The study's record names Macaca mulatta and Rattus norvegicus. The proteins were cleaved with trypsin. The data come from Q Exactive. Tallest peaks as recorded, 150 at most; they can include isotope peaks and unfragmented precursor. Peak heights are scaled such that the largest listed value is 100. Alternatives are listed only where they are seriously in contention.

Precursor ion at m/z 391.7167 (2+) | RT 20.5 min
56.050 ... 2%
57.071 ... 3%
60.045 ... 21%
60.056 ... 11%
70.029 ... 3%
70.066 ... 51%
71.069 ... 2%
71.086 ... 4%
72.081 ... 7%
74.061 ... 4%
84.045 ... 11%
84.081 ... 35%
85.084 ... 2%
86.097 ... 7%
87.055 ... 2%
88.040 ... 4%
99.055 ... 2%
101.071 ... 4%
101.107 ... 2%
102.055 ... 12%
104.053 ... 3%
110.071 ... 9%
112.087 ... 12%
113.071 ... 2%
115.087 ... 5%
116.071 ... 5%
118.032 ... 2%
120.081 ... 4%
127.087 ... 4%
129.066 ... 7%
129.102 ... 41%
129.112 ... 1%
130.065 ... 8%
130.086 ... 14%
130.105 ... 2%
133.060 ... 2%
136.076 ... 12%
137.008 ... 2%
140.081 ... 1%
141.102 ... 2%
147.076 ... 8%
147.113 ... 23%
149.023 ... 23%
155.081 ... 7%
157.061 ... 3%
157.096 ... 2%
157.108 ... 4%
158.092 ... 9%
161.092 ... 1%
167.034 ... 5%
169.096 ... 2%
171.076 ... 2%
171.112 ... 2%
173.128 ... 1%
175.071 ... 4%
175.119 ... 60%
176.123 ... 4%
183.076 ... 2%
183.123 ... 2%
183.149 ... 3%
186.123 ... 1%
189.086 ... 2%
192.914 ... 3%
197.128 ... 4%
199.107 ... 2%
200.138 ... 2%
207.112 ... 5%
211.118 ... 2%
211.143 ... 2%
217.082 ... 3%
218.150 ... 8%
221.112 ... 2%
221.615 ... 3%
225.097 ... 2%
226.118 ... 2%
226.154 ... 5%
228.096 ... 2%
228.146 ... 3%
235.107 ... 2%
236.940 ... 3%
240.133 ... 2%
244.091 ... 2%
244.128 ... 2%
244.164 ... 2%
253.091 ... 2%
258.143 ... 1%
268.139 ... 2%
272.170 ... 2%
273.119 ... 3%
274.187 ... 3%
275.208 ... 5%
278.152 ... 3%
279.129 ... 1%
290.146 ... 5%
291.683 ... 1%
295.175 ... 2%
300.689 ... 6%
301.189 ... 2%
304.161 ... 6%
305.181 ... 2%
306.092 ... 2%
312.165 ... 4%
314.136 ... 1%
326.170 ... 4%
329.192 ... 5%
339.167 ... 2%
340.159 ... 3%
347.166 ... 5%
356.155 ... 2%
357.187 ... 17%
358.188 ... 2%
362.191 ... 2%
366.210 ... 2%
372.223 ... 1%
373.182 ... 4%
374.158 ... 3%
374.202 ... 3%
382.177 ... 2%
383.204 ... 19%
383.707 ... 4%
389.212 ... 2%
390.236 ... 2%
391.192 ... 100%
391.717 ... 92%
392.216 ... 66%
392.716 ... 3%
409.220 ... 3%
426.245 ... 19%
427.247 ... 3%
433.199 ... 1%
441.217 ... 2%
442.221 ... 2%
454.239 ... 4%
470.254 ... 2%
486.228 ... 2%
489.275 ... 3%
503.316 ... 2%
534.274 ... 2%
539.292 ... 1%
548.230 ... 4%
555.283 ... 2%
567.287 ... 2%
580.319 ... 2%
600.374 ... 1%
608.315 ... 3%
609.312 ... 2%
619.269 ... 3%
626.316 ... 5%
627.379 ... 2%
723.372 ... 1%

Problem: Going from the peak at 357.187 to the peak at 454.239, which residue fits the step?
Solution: The gap comes to 97.052. The residue that fits is proline (P), residue mass 97.053.

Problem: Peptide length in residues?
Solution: 7 amino acid residues.

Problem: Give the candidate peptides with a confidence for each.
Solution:
1. RAEPPGR 95%

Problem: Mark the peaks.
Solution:
  391.717 precursor²⁺
  392.216 precursor²⁺ 13C
  175.119 y1
  70.066 imm. P
  426.245 y4
  383.204 precursor-NH3²⁺
  357.187 b3
  102.055 imm. E
  112.087 imm. R-NH3
  84.045 imm. E-H2O
  158.092 y1-NH3
  329.192 y3
  626.316 y6
  383.707 precursor-NH3²⁺ 13C
  312.165 y3-NH3
  454.239 b4
  157.108 y1-H2O
  176.123 y1 13C
  392.716 precursor²⁺ 13C2
  608.315 b6
  409.220 y4-NH3
  427.247 y4 13C
  340.159 b3-NH3
  228.146 b2
  555.283 y5
  71.069 imm. P 13C
  211.118 b2-NH3
  358.188 b3 13C
  580.319 a6
  129.112 a1